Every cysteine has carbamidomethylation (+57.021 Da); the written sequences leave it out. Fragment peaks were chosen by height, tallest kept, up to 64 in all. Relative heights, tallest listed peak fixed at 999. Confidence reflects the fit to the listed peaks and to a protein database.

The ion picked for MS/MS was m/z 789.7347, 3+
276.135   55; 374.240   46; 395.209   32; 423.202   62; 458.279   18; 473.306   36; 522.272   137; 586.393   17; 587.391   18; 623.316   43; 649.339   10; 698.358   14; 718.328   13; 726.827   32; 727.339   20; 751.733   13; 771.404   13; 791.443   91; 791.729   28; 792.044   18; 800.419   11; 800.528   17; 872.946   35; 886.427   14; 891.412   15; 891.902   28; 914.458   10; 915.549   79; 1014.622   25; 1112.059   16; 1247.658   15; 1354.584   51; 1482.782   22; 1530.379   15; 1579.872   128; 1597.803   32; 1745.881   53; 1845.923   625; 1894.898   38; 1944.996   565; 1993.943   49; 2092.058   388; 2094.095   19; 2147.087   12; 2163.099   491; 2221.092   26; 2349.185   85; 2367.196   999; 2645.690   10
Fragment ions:
- y3, 374.240
- y4, 473.306
- y5, 586.393
- y6, 800.528
- y7, 915.549
- y7^2+, 458.279
- y8, 1014.622
- y12, 1482.782
- y13, 1597.803
- y14^2+, 872.946
- y15, 1845.923
- y16, 1944.996
- y17, 2092.058
- y18, 2163.099
- b3, 276.135
- b4, 423.202
- b5, 522.272
- b6, 623.316
- b13^2+, 726.827
- b15^2+, 891.412
- b16, 1894.898
- b17, 1993.943
- b19, 2221.092
- y15-H2O^2+, 914.458
- a4, 395.209
- p, 2367.196
Top hit: GFAFVTFDDHDTVDK[hydroxyisobutyryl]IVVQK [good, 90%]
Mods: hydroxyisobutyrylation on K15; Matched intensity: 85%; Neutral mass: 2366.182 Da; Order not shown by the fragments: G1-F2, D9-T12, V18-Q19

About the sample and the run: The sample originates from Mus musculus. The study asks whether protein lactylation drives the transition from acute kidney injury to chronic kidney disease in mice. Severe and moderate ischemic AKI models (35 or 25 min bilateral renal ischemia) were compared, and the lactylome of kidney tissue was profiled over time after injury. Sample conditions: material: kidney. Digestion: trypsin. The mass spectrometer was timsTOF Pro. Peaks come from MaxQuant's processed lists, in which most multiply charged fragments are given as 1+.